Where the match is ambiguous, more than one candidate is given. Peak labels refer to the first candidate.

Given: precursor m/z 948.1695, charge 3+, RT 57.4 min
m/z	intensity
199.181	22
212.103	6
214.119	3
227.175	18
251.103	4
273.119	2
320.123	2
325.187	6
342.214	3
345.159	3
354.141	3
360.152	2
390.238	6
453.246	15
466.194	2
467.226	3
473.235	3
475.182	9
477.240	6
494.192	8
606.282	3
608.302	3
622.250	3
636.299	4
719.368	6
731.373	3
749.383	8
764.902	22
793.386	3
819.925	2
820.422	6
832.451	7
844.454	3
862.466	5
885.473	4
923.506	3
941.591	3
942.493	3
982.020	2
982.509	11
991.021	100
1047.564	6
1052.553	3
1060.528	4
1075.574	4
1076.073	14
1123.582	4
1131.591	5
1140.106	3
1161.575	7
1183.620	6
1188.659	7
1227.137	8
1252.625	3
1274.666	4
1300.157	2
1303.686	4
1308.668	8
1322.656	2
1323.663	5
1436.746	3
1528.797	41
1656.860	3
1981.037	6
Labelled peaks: 477.24 -> y4+, 606.28 -> y5+, 719.37 -> y6+, 832.45 -> y7+, 1075.57 -> y9+, 1188.66 -> y10+, 1303.69 -> y11+, 1528.80 -> y13+, 764.90 -> y13++, 1656.86 -> y14+, 885.47 -> y15++, 942.49 -> y16++, 1981.04 -> y17+, 991.02 -> y17++, 1047.56 -> y18++, 1076.07 -> y19++, 1140.11 -> y20++, 1308.67 -> y23++, 227.18 -> b2+, 390.24 -> b3+, 749.38 -> b7+, 862.47 -> b8+, 819.93 -> y14-H2O++, 820.42 -> y14-NH3++, 982.02 -> y17-H2O++, 982.51 -> y17-NH3++, 1131.59 -> y20-NH3++, 1300.16 -> y23-NH3++, 731.37 -> b7-H2O+, 844.45 -> b8-H2O+, 199.18 -> a2+, 212.10 -> internal PN, 251.10 -> internal YS, 273.12 -> internal SQG, 325.19 -> internal IPN, 360.15 -> internal SSQG, 453.25 -> internal PNLQ, 466.19 -> internal YSSQ
Peptide call: LIYSSQGIPNLQPQDLKDILESSQR
Confidence in the match: confident
PTMs: none; Elemental formula: C124H204N34O42; Calculated mass: 2841.4872 Da; Intensity explained: 78%; Cleavages seen: 17 of 24; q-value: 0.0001; Species: Synechocystis sp.

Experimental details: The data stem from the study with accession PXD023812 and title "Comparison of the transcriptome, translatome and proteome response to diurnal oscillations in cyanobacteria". The sample was taken from Synechocystis sp. PCC 6803 substr. GT-I. Recorded for this sample: strain: PCC 6803 substrain GT-I; material: cells; medium: BG-11; setting: turbidostat photobioreactor, artificial day-night light regime, 7% CO2. Proteins were digested with trypsin. Acquisition details: instrument Q Exactive HF, fragmentation HCD.